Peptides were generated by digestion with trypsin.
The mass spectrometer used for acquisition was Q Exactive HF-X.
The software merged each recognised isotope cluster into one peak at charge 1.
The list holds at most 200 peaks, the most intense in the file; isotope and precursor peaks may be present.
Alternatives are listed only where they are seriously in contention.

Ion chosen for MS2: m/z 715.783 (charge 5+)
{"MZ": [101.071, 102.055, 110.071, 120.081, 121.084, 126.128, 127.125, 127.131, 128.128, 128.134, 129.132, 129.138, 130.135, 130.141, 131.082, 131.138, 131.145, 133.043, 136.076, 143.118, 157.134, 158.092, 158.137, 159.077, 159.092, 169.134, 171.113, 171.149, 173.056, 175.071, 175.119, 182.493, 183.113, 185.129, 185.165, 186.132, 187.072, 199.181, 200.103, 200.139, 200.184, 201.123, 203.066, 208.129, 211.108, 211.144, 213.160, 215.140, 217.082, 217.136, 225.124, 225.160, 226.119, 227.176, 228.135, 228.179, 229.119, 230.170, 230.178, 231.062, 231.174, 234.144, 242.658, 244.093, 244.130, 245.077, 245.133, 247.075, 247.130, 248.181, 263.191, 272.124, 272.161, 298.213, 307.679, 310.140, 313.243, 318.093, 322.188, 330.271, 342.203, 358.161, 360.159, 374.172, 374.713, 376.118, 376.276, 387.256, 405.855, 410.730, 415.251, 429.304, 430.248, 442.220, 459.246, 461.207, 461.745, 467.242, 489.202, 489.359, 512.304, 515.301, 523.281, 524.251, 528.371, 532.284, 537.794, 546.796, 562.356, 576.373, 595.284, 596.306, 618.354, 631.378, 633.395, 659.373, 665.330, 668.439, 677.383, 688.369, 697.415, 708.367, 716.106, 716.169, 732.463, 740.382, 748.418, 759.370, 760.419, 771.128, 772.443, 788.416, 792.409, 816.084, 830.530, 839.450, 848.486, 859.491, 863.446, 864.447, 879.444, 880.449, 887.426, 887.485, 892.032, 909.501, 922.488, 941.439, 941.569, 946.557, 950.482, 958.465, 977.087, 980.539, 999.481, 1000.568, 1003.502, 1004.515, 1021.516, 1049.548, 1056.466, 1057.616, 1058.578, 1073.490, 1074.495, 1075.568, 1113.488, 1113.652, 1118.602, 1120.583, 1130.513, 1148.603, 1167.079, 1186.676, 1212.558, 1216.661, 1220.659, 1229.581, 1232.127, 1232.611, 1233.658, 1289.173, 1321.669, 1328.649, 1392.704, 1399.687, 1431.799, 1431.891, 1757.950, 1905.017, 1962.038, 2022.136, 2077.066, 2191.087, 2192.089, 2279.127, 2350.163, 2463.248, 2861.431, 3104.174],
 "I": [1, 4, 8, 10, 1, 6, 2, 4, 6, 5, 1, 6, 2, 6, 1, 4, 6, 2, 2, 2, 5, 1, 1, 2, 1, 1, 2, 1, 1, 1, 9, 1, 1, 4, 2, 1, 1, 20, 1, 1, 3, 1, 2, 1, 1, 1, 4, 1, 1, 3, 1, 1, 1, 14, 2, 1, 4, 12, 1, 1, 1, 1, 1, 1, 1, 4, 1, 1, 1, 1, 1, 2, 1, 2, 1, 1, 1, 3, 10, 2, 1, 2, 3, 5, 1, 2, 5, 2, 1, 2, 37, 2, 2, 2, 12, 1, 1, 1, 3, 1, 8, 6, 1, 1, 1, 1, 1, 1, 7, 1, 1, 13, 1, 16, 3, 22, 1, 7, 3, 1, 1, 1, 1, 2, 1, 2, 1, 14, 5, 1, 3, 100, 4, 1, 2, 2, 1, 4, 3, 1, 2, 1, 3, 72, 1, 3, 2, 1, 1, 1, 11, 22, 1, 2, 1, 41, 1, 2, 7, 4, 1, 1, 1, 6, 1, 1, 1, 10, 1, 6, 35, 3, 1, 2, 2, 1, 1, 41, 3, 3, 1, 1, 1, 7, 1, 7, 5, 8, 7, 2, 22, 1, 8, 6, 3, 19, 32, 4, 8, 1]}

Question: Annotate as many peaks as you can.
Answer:
y1+ 175.119
y2+ 322.188
y3+ 459.246
y4+ 596.306
y5+ 759.370
y6+ 887.426
y7+ 958.465
y8+ 1073.490
y9+ 1130.513
y10+ 1229.581
y11+ 1328.649
y12+ 1399.687
y17+ 2191.087
b2+ 415.251
b3+ 512.304
b4+ 659.373
b5+ 788.416
b6+ 887.485
b7+ 1000.568
b8+ 1113.652
y1-NH3+ 158.092
y3-NH3+ 442.220
y7-NH3+ 941.439
y8-NH3+ 1056.466
y9-NH3+ 1113.488
y10-NH3+ 1212.558
a2+ 387.256
a4+ 631.378
a5+ 760.419
a6+ 859.491
internal AS-CO 131.082
internal AV-CO 143.118
internal IA-CO 157.134
internal AS 159.077
internal AV 171.113
internal DG 173.056
internal SD-CO 175.071
internal IA 185.129
internal VL-CO 185.165
internal DA 187.072
internal LI-CO 199.181
internal AQ 200.103
internal EV-CO 201.123
internal SD 203.066
internal EV-H2O 211.108
internal VL 213.160
internal QP 226.119
internal LI 227.176
internal EV 229.119
internal DD 231.062
internal GDA 244.093
internal VGD 272.124
internal IAS 272.161
internal IIA 298.213
internal SDD 318.093
internal EVL 342.203
internal PFE 374.172
internal K[TMT6plex]A 429.304
internal K[TMT6plex]AV 528.371
internal GFK[TMT6plex] 562.356
internal FK[TMT6plex]A 576.373
internal GFK[TMT6plex]A 633.395
internal DGFK[TMT6plex] 677.383
Q immonium 101.071
E immonium 102.055
H immonium 110.071
F immonium 120.081
Y immonium 136.076
cleaved tag 230.170
reporter ion 126.128
reporter ion 127.125
reporter ion 127.131
reporter ion 128.128
reporter ion 128.134
reporter ion 129.132
reporter ion 129.138
reporter ion 130.135
reporter ion 130.141
reporter ion 131.138
reporter ion 131.145
F immonium isotope 121.084
internal IA-CO isotope 158.137
internal IA isotope 186.132
internal LI-CO isotope 200.184
internal LI isotope 228.179
cleaved tag isotope 231.174
y8+ isotope 1074.495
y17+ isotope 2192.089

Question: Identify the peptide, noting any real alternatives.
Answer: {"[TMT6plex]-GQPFEVLIIASDDGFK[TMT6plex]AVVGDAQYHHFR": "99%"}

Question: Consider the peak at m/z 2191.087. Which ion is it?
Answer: The signal at m/z 2191.087 corresponds to y17+, namely the last 17 residues (DDGFKAVVGDAQYHHFR), charge 1+.

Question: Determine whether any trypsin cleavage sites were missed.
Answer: 1; cleavage was missed after K16.

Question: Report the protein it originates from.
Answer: Galectin-7 (LGALS7, P47929), residues 84 to 111.